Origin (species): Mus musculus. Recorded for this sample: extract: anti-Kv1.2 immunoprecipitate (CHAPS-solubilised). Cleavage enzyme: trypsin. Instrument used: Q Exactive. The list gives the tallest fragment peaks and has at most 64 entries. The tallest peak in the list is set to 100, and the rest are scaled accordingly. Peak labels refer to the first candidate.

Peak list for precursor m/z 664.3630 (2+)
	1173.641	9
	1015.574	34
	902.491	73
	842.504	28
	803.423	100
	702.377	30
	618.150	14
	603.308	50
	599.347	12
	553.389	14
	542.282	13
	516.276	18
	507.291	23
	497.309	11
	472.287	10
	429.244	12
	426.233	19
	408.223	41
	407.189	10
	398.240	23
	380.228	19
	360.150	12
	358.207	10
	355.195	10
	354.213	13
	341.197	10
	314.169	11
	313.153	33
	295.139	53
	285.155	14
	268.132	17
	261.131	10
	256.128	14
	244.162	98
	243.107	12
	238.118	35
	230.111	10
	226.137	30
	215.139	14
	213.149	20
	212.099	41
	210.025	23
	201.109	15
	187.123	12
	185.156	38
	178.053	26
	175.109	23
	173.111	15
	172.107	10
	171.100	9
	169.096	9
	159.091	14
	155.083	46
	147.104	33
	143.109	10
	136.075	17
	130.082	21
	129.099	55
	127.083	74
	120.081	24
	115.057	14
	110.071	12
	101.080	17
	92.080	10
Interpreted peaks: -
Candidate: unknown
Observed mass: 1326.711 Da